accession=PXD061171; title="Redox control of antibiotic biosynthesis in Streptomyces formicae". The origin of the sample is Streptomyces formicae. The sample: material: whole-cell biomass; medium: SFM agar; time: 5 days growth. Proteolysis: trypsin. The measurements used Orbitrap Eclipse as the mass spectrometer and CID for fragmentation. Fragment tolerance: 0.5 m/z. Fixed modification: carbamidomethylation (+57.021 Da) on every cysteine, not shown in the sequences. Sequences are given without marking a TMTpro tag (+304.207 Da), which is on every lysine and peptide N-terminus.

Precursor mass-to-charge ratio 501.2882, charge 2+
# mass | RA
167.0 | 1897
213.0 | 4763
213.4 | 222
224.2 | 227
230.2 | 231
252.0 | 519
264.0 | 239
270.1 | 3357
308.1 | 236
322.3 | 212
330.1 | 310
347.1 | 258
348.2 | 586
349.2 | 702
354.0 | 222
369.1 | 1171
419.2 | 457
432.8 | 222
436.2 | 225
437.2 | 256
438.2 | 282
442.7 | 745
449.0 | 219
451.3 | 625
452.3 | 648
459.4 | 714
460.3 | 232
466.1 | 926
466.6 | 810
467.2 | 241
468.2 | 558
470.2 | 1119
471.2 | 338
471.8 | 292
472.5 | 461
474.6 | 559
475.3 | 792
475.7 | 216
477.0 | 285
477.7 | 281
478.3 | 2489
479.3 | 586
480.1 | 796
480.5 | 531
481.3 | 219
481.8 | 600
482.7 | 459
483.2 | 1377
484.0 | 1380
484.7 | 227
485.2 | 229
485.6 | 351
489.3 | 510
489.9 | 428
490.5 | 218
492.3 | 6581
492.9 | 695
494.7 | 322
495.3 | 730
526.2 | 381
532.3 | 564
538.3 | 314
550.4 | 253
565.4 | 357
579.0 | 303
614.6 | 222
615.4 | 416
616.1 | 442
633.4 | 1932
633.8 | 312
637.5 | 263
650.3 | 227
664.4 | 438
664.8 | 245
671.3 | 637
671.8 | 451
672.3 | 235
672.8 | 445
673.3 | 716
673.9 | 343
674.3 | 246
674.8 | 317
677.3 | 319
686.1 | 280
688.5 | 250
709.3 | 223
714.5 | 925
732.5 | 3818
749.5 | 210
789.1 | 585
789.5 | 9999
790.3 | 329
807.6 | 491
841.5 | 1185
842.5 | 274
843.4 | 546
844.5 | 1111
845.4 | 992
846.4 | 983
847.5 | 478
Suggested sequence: NLTVGHG (0.95)
Mods: only the fixed ones
Theoretical neutral mass: 1000.5626 Da
Precursor error: -0.8 ppm
Cleavages seen: 5 of 6
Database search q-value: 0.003
Source protein: Chaperonin GroEL (groEL, A0A291QB28)
Taxon: Streptomyces formicae
Neutral mass: 1000.562 Da
Order not fixed by the main ion series: H6-G7
Peak annotations:
213.0,y2
270.1,y3
369.1,y4
470.2,y5
419.2,b1
532.3,b2
633.4,b3
732.5,b4
789.5,b5
252.0,y3-H2O
615.4,b3-H2O
714.5,b4-H2O
492.3,p-H2O^2
471.2,y5+i